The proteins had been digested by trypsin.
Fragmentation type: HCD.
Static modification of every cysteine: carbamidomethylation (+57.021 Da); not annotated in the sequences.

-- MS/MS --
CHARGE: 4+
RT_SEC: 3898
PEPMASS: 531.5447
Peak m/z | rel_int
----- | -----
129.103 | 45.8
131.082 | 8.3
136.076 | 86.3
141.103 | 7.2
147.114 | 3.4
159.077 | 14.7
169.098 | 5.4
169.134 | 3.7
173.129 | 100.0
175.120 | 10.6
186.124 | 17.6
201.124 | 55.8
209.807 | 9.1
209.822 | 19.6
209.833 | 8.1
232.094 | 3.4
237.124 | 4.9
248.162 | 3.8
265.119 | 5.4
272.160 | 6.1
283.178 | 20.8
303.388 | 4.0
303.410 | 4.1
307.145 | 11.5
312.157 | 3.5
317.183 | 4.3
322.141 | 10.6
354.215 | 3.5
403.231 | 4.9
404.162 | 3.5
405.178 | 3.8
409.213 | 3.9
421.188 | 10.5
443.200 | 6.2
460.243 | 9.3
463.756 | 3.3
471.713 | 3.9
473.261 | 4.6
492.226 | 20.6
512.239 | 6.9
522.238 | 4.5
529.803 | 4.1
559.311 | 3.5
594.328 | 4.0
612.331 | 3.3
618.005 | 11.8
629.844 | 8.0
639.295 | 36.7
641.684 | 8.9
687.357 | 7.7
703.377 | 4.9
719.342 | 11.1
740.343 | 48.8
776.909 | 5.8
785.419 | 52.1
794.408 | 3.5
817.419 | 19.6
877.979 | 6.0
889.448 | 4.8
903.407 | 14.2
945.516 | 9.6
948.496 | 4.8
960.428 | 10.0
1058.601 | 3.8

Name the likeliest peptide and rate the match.
SLAPGKPVDAEIKNGDKVER
Conf.: 0.99

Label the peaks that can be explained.
a2: 173.129
b2: 201.124
y14^2: 785.419
internal PGK: 283.178
y7: 817.419
internal GK: 186.124
y17^3: 618.005
y1: 175.120
y8: 945.516
y18^3: 641.684
y11^2: 629.844
y12^2: 687.357
internal AP-28: 141.103
internal PVDAE: 512.239
b3: 272.160
y16^2: 877.979
y14-17^2: 776.909
internal AP: 169.098
y3: 403.231
y6: 703.377
y8^2: 473.261
y9^2: 529.803
y10^2: 594.328
y7^2: 409.213
y9: 1058.601
internal APGK: 354.215
internal PVD: 312.157
y17^4: 463.756
Likely co-fragmented peptide: SSGICVPDTK (2+, m/z 532.26): y1 147.114, b3 232.094, y2 248.162, y4 460.243, y5 559.311, y6 719.342, y8 889.448